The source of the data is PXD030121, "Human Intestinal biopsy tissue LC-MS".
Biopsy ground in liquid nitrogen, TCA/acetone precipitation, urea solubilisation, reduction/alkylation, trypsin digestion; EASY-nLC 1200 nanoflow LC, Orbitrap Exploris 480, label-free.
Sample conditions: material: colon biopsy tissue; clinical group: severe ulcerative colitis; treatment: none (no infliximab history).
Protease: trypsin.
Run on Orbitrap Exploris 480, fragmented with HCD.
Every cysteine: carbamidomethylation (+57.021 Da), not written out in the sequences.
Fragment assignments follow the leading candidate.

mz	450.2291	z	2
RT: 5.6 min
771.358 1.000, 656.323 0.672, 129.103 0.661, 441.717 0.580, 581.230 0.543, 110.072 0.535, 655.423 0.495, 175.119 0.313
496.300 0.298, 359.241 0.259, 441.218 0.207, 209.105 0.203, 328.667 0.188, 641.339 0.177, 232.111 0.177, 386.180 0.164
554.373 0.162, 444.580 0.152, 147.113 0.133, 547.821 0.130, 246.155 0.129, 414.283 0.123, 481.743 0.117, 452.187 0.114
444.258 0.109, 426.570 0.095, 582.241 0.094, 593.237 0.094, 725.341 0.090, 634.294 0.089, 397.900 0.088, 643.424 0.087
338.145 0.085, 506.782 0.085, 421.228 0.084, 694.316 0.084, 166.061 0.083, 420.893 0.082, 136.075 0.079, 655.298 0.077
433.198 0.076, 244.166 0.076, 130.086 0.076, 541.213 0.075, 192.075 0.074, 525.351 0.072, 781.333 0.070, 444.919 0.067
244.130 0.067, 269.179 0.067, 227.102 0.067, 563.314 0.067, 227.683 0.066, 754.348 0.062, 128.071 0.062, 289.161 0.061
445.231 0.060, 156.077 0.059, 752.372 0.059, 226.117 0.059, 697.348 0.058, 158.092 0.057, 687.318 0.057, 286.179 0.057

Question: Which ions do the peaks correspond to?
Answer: 175.119 y1, 246.155 y2, 359.241 y3, 496.300 y4, 656.323 y5, 328.667 y5++, 771.358 y6, 386.180 y6++, 244.130 b2, 541.213 b4, 725.341 b6, 158.092 y1-NH3, 226.117 b2-H2O, 227.102 b2-NH3, 697.348 a6, 441.717 precursor-NH3++, 110.072 immonium H

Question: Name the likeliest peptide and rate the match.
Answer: {"KDCHLAR": "99%"}